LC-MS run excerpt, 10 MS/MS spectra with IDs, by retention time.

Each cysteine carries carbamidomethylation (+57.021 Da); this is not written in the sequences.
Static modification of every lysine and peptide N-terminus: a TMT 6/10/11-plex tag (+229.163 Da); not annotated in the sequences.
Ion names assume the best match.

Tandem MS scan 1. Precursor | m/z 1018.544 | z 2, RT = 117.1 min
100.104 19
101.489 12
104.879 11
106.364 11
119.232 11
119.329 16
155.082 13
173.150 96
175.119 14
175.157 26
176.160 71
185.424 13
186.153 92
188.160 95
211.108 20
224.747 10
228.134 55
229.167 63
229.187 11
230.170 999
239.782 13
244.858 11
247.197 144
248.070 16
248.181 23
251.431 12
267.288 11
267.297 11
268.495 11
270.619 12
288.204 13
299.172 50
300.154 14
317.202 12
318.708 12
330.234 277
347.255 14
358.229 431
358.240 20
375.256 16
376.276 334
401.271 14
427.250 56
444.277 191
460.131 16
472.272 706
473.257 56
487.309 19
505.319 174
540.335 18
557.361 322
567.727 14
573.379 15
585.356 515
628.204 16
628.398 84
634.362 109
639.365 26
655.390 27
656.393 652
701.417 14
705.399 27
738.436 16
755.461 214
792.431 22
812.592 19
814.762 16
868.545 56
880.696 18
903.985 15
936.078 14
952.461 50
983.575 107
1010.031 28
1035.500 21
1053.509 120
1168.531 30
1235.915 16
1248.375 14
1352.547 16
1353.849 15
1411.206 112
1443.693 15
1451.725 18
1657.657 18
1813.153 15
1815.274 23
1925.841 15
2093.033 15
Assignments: 376.276 [y1], 505.319 [y2], 634.362 [y3], 705.399 [y4], 792.431 [y5], 952.461 [y6], 1053.509 [y7], 1168.531 [y8], 1451.725 [y11], 358.229 [b1], 472.272 [b2], 585.356 [b3], 656.393 [b4], 755.461 [b5], 868.545 [b6], 983.575 [b7], 487.309 [y2-18], 1035.500 [y7-18], 639.365 [b4-17], 738.436 [b5-17], 330.234 [a1], 444.277 [a2], 557.361 [a3], 628.398 [a4], 1010.031 [prec-17^2], 228.134 [internal NL], 248.070 [internal CS], 299.172 [internal NLA], 230.170 [intact tag]
Assignment: QNLAVIDTCSAEEK
Reliability: confident
Not ruled out: none close
Modified residues: only the fixed ones
Molecular formula: C80[13C]8H148N20[15N]2O30S
Share of listed intensity explained: 78%
Bonds covered: 13 of 13

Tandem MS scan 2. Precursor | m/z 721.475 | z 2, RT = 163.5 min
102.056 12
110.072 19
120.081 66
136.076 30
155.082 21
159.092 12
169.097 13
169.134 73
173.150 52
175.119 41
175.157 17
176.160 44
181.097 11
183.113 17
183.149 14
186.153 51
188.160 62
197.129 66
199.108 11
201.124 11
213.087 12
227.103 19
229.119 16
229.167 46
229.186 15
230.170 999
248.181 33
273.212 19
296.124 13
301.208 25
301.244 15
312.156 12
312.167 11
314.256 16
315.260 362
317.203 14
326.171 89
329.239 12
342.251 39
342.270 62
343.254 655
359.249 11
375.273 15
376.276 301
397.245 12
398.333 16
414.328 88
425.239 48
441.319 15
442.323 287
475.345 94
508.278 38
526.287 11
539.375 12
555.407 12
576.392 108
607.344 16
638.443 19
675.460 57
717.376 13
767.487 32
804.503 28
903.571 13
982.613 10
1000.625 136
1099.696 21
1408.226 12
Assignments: 376.276 [y1], 475.345 [y2], 576.392 [y3], 675.460 [y4], 804.503 [y5], 903.571 [y6], 1000.625 [y7], 1099.696 [y8], 343.254 [b1], 442.323 [b2], 539.375 [b3], 638.443 [b4], 767.487 [b5], 359.249 [y1-17], 982.613 [y7-18], 315.260 [a1], 414.328 [a2], 169.134 [internal VP-28], 183.113 [internal VT-18], 197.129 [internal VP], 201.124 [internal VT], 229.119 [internal VE], 326.171 [internal PVE], 425.239 [internal VPVE], 526.287 [internal PVEVT], 102.056 [immonium E], 230.170 [intact tag]
Assignment: IVPVEVTVK
Reliability: confident
Not ruled out: none close
Modified residues: only the fixed ones
Molecular formula: C62[13C]8H122N12[15N]2O17
Share of listed intensity explained: 79%
Bonds covered: 8 of 8

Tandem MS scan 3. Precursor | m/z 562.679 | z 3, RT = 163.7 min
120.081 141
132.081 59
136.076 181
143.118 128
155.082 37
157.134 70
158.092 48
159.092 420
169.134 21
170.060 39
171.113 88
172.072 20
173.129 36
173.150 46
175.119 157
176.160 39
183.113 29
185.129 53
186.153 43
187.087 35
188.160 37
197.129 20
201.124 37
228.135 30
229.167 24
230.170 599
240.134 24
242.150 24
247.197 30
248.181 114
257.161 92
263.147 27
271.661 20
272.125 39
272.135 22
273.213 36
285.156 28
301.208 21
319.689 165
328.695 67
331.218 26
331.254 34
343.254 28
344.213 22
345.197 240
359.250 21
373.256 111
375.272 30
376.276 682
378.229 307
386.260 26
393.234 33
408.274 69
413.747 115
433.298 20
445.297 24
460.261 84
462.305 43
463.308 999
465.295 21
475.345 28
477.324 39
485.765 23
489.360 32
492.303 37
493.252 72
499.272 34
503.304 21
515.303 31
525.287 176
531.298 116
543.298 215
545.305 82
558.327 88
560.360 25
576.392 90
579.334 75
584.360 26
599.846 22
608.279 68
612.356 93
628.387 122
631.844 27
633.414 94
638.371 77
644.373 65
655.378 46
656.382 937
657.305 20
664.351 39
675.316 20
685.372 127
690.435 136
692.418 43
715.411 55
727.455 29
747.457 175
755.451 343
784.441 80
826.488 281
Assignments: 376.276 [y1], 463.308 [y2], 576.392 [y3], 633.414 [y4], 690.435 [y5], 747.457 [y6], 345.197 [b1], 543.298 [b3], 656.382 [b4], 755.451 [b5], 826.488 [b6], 359.250 [y1-17], 445.297 [y2-18], 525.287 [b3-18], 638.371 [b4-18], 515.303 [a3], 628.387 [a4], 727.455 [a5], 143.118 [internal VA-28], 157.134 [internal AL-28], 171.113 [internal VA], 172.072 [internal GGG], 173.129 [internal IS-28], 183.113 [internal IS-18], 185.129 [internal AL], 201.124 [internal IS], 228.135 [internal LGG], 242.150 [internal ALG], 285.156 [internal LGGG], 230.170 [intact tag]
Assignment: DPTIVALGGGISK
Reliability: confident
Not ruled out: none close
Modified residues: only the fixed ones
Molecular formula: C70[13C]8H134N16[15N]2O22
Share of listed intensity explained: 57%
Bonds covered: 11 of 12

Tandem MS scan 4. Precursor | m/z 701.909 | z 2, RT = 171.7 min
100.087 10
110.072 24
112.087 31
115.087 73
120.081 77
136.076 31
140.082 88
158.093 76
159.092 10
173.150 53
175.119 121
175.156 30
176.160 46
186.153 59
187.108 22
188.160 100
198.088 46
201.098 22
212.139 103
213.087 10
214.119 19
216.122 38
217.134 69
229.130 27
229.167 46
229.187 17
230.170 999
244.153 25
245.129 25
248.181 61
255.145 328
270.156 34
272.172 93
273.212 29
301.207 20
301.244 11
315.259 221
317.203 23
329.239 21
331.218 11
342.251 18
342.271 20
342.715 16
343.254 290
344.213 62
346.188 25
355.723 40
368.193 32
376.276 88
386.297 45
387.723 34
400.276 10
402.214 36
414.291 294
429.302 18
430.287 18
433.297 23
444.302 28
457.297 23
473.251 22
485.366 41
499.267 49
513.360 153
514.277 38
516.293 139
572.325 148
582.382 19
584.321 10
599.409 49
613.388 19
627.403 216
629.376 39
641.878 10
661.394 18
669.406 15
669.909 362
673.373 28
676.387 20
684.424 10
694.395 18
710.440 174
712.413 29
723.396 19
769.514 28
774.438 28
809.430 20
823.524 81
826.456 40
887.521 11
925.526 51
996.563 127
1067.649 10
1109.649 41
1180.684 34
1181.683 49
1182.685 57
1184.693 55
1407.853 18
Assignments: 175.119 [y1], 272.172 [y2], 516.293 [y4], 629.376 [y5], 343.254 [b1], 414.291 [b2], 513.360 [b3], 627.403 [b4], 774.438 [b5], 887.521 [b6], 158.093 [y1-17], 255.145 [y2-17], 402.214 [y3-17], 499.267 [y4-17], 712.413 [y6-64], 826.456 [y7-64], 925.526 [y8-64], 996.563 [y9-64], 710.440 [b5-64], 823.524 [b6-64], 1067.649 [b8-64], 315.259 [a1], 386.297 [a2], 485.366 [a3], 599.409 [a4], 669.909 [prec-64^2], 112.087 [immonium R-17], 120.081 [immonium F], 230.170 [intact tag]
Assignment: LAVNM(ox)IPFPR
Reliability: confident
Not ruled out: none close
Modified residues: oxidation on M5
Molecular formula: C62[13C]4H108N15[15N]O15S
Share of listed intensity explained: 64%
Bonds covered: 8 of 9

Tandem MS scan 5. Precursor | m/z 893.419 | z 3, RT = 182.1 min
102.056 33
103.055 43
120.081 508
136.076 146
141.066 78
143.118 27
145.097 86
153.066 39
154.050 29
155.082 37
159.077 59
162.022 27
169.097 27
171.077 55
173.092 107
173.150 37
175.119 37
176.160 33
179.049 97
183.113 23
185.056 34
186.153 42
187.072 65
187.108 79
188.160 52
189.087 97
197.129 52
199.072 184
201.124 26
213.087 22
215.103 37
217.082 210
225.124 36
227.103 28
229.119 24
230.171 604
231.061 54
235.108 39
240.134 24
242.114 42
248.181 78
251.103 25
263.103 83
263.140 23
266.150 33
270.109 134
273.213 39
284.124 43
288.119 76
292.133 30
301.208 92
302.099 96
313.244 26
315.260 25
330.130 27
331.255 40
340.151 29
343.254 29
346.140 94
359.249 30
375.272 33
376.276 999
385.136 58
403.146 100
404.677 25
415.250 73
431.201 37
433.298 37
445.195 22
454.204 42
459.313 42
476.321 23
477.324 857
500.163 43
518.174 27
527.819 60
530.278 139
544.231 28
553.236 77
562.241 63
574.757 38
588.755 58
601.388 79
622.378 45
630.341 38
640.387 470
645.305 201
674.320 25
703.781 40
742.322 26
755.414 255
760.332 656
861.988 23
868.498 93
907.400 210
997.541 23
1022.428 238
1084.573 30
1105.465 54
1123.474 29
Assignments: 376.276 [y1], 477.324 [y2], 640.387 [y3], 755.414 [y4], 868.498 [y5], 997.541 [y6], 1084.573 [y7], 301.208 [b1], 415.250 [b2], 530.278 [b3], 645.305 [b4], 760.332 [b5], 907.400 [b6], 1022.428 [b7], 1123.474 [b8], 359.249 [y1-17], 459.313 [y2-18], 622.378 [y3-18], 742.322 [b5-18], 1105.465 [b8-18], 273.213 [a1], 141.066 [internal AS-18], 145.097 [internal TA-28], 155.082 [internal TA-18], 159.077 [internal AS], 173.092 [internal TA], 187.072 [internal AD], 187.108 [internal DV-28], 189.087 [internal DT-28], 199.072 [internal DT-18], 201.124 [internal LD-28], 215.103 [internal DV], 217.082 [internal DT], 229.119 [internal LD], 231.061 [internal DD], 235.108 [internal DF-28], 263.103 [internal DF], 270.109 [internal DTA-18], 288.119 [internal DTA], 302.099 [internal ADD], 330.130 [internal DDV], 403.146 [internal DTAD], 445.195 [internal SELD], 102.056 [immonium E], 120.081 [immonium F], 136.076 [immonium Y], 230.171 [intact tag]
Assignment: ANDDDFDTADDVASELDYTK
Reliability: confident
Not ruled out: none close
Modified residues: only the fixed ones
Molecular formula: C108[13C]8H174N24[15N]2O46
Share of listed intensity explained: 78%
Bonds covered: 15 of 19

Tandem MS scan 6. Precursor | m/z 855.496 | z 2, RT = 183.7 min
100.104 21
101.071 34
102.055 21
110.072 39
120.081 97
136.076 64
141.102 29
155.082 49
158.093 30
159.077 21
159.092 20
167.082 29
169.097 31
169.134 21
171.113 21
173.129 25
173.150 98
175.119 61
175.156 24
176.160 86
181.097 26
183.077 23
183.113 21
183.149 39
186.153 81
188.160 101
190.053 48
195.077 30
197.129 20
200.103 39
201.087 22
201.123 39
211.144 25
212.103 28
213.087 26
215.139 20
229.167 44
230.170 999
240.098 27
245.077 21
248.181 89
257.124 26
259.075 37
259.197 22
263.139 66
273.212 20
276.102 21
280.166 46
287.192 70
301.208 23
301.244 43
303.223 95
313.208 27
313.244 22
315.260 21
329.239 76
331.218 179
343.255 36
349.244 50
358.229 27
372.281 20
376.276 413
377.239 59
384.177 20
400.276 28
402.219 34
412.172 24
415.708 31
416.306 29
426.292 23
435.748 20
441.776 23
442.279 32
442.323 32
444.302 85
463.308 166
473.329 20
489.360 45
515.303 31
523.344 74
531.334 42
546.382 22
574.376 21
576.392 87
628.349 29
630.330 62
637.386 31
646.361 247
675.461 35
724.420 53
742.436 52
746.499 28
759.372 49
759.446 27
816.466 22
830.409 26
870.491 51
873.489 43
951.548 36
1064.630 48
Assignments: 376.276 [y1], 523.344 [y2], 637.386 [y3], 724.420 [y4], 951.548 [y7], 1064.630 [y8], 331.218 [b1], 444.302 [b2], 531.334 [b3], 646.361 [b4], 759.446 [b5], 816.466 [b6], 873.489 [b7], 426.292 [b2-18], 628.349 [b4-18], 303.223 [a1], 416.306 [a2], 120.081 [immonium F], 230.170 [intact tag]
Assignment: TLSDLGGLSNFK
Reliability: confident
Not ruled out: none close
Modified residues: only the fixed ones
Molecular formula: C71[13C]8H130N16[15N]2O23
Share of listed intensity explained: 45%
Bonds covered: 11 of 11

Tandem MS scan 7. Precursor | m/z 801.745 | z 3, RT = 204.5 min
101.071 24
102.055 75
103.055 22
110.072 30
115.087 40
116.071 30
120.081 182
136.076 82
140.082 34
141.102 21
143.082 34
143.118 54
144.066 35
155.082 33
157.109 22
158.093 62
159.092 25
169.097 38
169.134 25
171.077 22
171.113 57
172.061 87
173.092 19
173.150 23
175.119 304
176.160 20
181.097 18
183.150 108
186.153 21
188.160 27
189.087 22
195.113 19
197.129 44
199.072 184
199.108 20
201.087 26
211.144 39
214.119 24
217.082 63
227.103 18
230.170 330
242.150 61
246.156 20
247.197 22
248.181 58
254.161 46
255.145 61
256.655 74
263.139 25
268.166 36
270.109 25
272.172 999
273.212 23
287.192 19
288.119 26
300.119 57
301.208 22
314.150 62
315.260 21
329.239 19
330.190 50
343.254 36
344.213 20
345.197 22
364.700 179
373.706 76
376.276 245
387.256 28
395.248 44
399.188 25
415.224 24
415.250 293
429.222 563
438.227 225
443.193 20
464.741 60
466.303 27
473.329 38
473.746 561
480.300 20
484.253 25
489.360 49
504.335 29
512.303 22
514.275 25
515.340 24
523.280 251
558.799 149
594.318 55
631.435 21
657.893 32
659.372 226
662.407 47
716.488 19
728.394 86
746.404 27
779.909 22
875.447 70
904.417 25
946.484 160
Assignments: 175.119 [y1], 272.172 [y2], 484.253 [y4], 904.417 [y8], 287.192 [b1], 344.213 [b2], 415.250 [b3], 512.303 [b4], 659.372 [b5], 746.404 [b6], 875.447 [b7], 946.484 [b8], 157.109 [y1-18], 158.093 [y1-17], 254.161 [y2-18], 255.145 [y2-17], 728.394 [b6-18], 387.256 [a3], 214.119 [internal AAA], 242.150 [internal AVA], 270.109 [internal SEA-18], 288.119 [internal SEA], 102.055 [immonium E], 120.081 [immonium F], 136.076 [immonium Y], 230.170 [intact tag]
Assignment: GGAPFSEAVAAAVAAGYAEPDPR
Reliability: confident
Not ruled out: none close
Modified residues: only the fixed ones
Molecular formula: C104[13C]4H164N27[15N]O34
Share of listed intensity explained: 41%
Bonds covered: 12 of 22

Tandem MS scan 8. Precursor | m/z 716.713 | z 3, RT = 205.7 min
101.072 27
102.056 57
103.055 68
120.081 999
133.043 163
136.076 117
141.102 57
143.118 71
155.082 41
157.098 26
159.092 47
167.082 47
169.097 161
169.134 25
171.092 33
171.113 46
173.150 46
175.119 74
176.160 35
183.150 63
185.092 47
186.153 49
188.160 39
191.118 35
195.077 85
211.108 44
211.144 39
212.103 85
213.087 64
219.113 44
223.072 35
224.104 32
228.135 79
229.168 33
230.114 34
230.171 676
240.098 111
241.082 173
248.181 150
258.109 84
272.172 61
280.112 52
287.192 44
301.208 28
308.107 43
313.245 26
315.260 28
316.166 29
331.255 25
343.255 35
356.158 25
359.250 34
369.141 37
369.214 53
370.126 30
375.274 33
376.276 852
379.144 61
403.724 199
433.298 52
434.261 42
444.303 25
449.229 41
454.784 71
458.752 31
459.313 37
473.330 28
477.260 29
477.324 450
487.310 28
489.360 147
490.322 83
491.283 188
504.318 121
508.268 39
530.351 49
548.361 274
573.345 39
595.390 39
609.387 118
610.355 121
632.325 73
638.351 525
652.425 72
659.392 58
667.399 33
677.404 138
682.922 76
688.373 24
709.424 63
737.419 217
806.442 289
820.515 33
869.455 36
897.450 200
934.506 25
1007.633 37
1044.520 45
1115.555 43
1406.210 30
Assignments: 376.276 [y1], 477.324 [y2], 548.361 [y3], 677.404 [y4], 806.442 [y5], 403.724 [y5^2], 934.506 [y6], 287.192 [b1], 434.261 [b2], 491.283 [b3], 638.351 [b4], 737.419 [b5], 897.450 [b6], 1044.520 [b7], 1115.555 [b8], 359.250 [y1-17], 459.313 [y2-18], 530.351 [y3-18], 659.392 [y4-18], 458.752 [y6-18^2], 610.355 [a4], 709.424 [a5], 869.455 [a6], 143.118 [internal AV-28], 171.113 [internal AV], 191.118 [internal FA-28], 219.113 [internal FA], 228.135 [internal VQ], 230.114 [internal QE-28], 240.098 [internal QE-18], 258.109 [internal QE], 280.112 [internal CF-28], 308.107 [internal CF], 379.144 [internal CFA], 101.072 [immonium Q], 102.056 [immonium E], 120.081 [immonium F], 133.043 [immonium C(cam)], 230.171 [intact tag]
Assignment: GFGFVCFAVQEEATK
Reliability: confident
Not ruled out: none close
Modified residues: only the fixed ones
Molecular formula: C93[13C]8H152N20[15N]2O27S
Share of listed intensity explained: 66%
Bonds covered: 14 of 14

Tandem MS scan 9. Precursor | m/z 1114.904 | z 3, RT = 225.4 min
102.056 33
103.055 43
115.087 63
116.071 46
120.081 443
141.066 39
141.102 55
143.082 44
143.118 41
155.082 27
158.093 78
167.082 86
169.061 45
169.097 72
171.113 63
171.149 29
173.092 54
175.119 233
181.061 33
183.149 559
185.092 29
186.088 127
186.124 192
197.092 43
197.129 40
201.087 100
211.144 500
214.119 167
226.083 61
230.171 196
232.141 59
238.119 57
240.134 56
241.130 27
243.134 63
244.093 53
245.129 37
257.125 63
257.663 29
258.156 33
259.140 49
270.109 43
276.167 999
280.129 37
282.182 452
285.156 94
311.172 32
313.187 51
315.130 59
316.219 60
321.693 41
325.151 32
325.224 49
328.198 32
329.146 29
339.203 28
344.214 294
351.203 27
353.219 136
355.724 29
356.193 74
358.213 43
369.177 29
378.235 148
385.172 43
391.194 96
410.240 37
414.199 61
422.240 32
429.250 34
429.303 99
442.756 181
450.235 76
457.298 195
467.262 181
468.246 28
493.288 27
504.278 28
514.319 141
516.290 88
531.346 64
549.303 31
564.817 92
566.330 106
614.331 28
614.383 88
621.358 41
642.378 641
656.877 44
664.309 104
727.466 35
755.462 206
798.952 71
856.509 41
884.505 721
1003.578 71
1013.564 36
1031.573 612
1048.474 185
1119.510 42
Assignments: 175.119 [y1], 276.167 [y2], 391.194 [y3], 504.278 [y4], 664.309 [y5], 1048.474 [y9], 1119.510 [y10], 344.214 [b1], 457.298 [b2], 514.319 [b3], 642.378 [b4], 755.462 [b5], 884.505 [b6], 1031.573 [b7], 158.093 [y1-17], 258.156 [y2-18], 259.140 [y2-17], 1013.564 [b7-18], 316.219 [a1], 429.303 [a2], 614.383 [a4], 727.466 [a5], 856.509 [a6], 1003.578 [a7], 115.087 [internal AA-28], 141.102 [internal AP-28], 143.082 [internal AA], 143.118 [internal IG-28], 167.082 [internal PS-18], 169.097 [internal AP], 171.113 [internal IG], 173.092 [internal AE-28], 183.149 [internal PL-28], 185.092 [internal PS], 186.088 [internal GQ], 186.124 [internal NV-28], 201.087 [internal AE], 211.144 [internal PL], 214.119 [internal NV], 226.083 [internal EN-18], 243.134 [internal IE], 244.093 [internal EN], 245.129 [internal FP], 257.125 [internal AAN], 282.182 [internal PLA], 285.156 [internal ANV], 313.187 [internal NVV], 315.130 [internal AEN], 329.146 [internal NVD], 353.219 [internal PLAA], 356.193 [internal AANV], 358.213 [internal FPL], 385.172 [internal PSAE], 414.199 [internal VAEN], 429.250 [internal FPLA], 467.262 [internal PLAAN], 566.330 [internal PLAANV], 102.056 [immonium E], 120.081 [immonium F], 230.171 [intact tag]
Assignment: NIGQIEFPLAANVVAENVDAPSAECLDTR
Reliability: confident
Not ruled out: none close
Modified residues: only the fixed ones
Molecular formula: C141[13C]4H233N38[15N]O49S
Share of listed intensity explained: 83%
Bonds covered: 14 of 28

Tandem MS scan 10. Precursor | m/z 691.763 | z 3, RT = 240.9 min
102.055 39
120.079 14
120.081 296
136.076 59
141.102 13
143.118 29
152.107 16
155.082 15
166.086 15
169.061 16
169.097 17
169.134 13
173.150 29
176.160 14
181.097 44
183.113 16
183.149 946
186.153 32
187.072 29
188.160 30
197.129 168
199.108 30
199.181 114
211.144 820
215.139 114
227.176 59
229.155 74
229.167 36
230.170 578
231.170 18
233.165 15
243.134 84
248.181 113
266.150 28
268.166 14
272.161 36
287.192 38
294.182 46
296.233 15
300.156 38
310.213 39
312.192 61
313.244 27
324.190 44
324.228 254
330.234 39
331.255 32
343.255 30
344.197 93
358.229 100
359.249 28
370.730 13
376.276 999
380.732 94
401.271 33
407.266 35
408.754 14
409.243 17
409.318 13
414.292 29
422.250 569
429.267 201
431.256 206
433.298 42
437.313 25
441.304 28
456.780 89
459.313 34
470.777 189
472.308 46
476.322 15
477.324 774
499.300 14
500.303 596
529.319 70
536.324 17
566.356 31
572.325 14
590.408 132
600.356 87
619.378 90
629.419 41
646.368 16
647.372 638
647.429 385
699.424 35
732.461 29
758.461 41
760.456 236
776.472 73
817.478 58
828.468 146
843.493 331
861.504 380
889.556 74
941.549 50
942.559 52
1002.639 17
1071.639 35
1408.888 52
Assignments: 376.276 [y1], 477.324 [y2], 590.408 [y3], 647.429 [y4], 776.472 [y5], 889.556 [y6], 1002.639 [y7], 287.192 [b1], 358.229 [b2], 429.267 [b3], 500.303 [b4], 647.372 [b5], 760.456 [b6], 861.504 [b7], 1071.639 [b9], 359.249 [y1-17], 459.313 [y2-18], 629.419 [y4-18], 758.461 [y5-18], 1408.888 [y11-18], 843.493 [b7-18], 330.234 [a2], 401.271 [a3], 472.308 [a4], 619.378 [a5], 732.461 [a6], 169.061 [internal EG-18], 181.097 [internal TP-18], 183.149 [internal PL-28], 187.072 [internal EG], 197.129 [internal LT-18], 199.108 [internal TP], 199.181 [internal LL-28], 211.144 [internal PL], 215.139 [internal LT], 227.176 [internal LL], 243.134 [internal LE], 272.161 [internal GLT], 294.182 [internal LTP-18], 300.156 [internal LEG], 312.192 [internal LTP], 324.228 [internal PLL], 437.313 [internal PLLL], 566.356 [internal PLLLE], 102.055 [immonium E], 120.081 [immonium F], 230.170 [intact tag]
Assignment: GAAAFLTPLLLEGLTK
Reliability: confident
Not ruled out: none close
Modified residues: only the fixed ones
Molecular formula: C92[13C]8H167N19[15N]2O25
Share of listed intensity explained: 77%
Bonds covered: 14 of 15

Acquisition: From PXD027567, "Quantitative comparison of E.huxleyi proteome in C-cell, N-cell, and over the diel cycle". The sample was taken from Emiliania huxleyi. Enzymatic digestion was performed using trypsin. Fragmentation: HCD; instrument: Q Exactive HF.